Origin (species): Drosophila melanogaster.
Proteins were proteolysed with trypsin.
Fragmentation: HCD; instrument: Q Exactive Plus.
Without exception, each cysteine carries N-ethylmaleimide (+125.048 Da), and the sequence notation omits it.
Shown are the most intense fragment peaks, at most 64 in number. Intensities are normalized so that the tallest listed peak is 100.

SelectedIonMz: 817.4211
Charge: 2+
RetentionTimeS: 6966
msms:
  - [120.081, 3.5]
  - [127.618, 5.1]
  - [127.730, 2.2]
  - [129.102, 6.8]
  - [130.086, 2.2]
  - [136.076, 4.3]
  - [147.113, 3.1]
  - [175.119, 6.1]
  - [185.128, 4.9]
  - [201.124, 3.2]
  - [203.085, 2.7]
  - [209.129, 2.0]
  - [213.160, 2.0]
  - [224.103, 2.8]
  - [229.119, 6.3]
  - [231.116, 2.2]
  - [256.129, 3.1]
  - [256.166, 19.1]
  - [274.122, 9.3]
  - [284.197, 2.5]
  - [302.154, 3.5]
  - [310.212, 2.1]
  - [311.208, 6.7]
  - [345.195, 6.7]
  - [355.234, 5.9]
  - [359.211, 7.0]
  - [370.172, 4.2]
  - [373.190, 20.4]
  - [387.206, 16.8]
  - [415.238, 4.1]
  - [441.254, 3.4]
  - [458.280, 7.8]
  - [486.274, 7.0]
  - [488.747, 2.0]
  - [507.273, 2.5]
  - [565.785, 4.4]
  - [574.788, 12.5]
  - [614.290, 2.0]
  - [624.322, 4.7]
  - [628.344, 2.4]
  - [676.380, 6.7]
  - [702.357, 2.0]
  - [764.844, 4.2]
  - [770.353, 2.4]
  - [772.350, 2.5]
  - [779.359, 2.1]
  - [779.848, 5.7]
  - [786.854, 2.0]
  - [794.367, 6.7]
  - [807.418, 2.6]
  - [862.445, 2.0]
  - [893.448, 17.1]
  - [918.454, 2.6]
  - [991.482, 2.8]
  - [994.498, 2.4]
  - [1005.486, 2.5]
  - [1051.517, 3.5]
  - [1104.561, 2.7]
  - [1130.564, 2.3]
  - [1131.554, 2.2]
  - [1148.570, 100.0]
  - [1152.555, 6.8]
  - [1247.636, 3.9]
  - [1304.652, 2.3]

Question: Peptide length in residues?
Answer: Number of residues: 16.

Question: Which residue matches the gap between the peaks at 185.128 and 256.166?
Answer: gap=71.038; residue=alanine (A); residue mass=71.037

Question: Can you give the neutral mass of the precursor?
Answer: Mass (neutral) 1632.828 Da, computed as (m/z − 1.00728) × 2.

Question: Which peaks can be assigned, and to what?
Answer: 175.119 y1 +R, 893.448 y8, 994.498 y9 +T, 1051.517 y10 +G, 1148.570 y11 +P, 574.788 y11++, 1247.636 y12 +V, 624.322 y12++, 185.128 b2 +IA, 256.166 b3 +A, 387.206 b4 +M, 486.274 b5 +V, 488.747 y9-H2O++, 1130.564 y11-H2O, 565.785 y11-H2O++, 359.211 a4, 458.280 a5, 203.085 AM internal, 231.116 MV internal, 256.129 PGT internal, 274.122 AAM internal, 302.154 AMV internal, 373.190 AAMV internal, 136.076 Y immonium

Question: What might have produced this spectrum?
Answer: IAAMVPGTPGSVSYQR, probability 0.99

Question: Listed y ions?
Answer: y1, y8, y9, y10, y11 and y12.

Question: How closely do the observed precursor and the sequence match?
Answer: We calculate m/z 817.4220, so the error is -1.1 ppm.

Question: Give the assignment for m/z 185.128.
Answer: Peak at m/z 185.128, assigned b2: the first 2 residues (IA), charge 1+.

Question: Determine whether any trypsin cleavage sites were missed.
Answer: Missed sites: 0.